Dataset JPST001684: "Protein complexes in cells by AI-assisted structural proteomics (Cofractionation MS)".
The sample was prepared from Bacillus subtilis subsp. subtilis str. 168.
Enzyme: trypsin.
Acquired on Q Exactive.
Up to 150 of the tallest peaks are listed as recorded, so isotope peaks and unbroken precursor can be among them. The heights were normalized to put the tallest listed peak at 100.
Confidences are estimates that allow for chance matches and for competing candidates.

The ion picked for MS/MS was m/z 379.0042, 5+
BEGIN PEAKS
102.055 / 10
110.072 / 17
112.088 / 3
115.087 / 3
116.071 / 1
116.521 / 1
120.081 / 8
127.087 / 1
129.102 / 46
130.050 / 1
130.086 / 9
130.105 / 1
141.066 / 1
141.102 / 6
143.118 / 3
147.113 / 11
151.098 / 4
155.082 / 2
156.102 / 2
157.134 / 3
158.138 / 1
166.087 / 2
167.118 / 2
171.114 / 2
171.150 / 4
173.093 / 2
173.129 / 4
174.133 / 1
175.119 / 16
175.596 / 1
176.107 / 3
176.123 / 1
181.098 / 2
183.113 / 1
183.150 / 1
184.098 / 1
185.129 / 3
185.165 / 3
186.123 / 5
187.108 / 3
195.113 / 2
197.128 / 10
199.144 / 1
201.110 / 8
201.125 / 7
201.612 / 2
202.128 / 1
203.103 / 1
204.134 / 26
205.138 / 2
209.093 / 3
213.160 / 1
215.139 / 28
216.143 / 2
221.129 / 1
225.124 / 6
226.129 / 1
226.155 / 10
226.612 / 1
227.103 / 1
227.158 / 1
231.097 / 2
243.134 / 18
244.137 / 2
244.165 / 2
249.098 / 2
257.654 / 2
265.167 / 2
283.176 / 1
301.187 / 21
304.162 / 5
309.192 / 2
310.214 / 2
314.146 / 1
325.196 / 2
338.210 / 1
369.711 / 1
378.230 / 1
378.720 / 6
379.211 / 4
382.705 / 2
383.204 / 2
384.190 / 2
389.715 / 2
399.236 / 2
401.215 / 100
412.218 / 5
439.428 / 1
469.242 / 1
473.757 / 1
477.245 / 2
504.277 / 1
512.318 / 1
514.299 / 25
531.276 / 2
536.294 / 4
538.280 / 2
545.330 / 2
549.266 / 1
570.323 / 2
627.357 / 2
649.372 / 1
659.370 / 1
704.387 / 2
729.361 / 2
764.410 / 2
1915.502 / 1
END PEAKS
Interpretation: DIRIEHIEEPKTEPGK
Confidence: 0.90
PTMs: none | Theoretical neutral mass: 1889.9847 Da | Error: -0.0 ppm | Explained intensity: 34% | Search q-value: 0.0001 | Protein's organism: Bacillus subtilis | Residues the ladder does not order: D1-H6, I7-P10, T12-E13
Labelled peaks:
ion	m/z
y1	147.113
y2	204.134
y3	301.187
y3^2	151.098
y5	531.276
y6	659.370
b6	764.410
b6^2	382.705
y1-18	129.102
y1-17	130.086
y2-18	186.123
y2-17	187.108
y3-18	283.176
y4-18	412.218
y7-18^2	369.711
a2	201.125
internal-RIE	399.236
internal-IRIE	512.318
internal-RIEH	536.294
immonium E	102.055
immonium H	110.072
immonium R-17	112.088
y1-18 M+1	130.105
a2 M+1	202.128
y2 M+1	205.138